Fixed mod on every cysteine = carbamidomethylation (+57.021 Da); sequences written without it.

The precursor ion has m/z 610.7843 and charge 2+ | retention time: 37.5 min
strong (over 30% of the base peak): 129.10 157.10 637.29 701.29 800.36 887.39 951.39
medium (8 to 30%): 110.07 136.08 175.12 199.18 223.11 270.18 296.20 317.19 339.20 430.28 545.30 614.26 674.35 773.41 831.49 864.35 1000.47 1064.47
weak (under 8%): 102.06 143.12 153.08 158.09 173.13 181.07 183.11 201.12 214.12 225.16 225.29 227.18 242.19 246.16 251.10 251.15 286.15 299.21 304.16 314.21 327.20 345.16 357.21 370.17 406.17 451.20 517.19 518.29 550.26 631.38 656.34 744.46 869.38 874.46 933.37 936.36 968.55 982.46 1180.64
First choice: [Carbamyl]-LISYSYM[Oxidation]ER
Confidence: 85%
Modified residues: carbamylation on the N-terminus and oxidation on M7; Chemical formula: C53H81N13O18S; Share of listed intensity explained: 75%; Bond coverage: 8 of 8; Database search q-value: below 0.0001; Protein match: Epoxide hydrolase 1 (Ephx1, Q9D379); Residues: 420-428; Protein's organism: Mus musculus; Observed mass: 1219.554 Da
Matched peaks: imm(E) at 102.06, a1 at 129.10, imm(Y) at 136.08, b1 at 157.10, y1-NH3 at 158.09, int. IS-CO at 173.13, y1 at 175.12, int. IS-H2O at 183.11, int. IS at 201.12, int. SY-CO at 223.11, a2 at 242.19, int. SY at 251.10, b2 at 270.18, y2-H2O at 286.15, y2 at 304.16, b3-H2O at 339.20, b3 at 357.21, y3 at 451.20, y4-CH4SO at 550.26, y4 at 614.26, y5-CH4SO at 637.29, y5 at 701.29, y6-CH4SO at 800.36, y6 at 864.35, y7-CH4SO at 887.39, y7-H2O at 933.37, y7 at 951.39, y8-CH4SO at 1000.47, y8 at 1064.47

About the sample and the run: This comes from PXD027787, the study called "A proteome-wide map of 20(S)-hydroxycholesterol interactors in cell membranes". Taxon: Mus musculus. The peptides come from proteins digested with trypsin. Acquired with HCD fragmentation.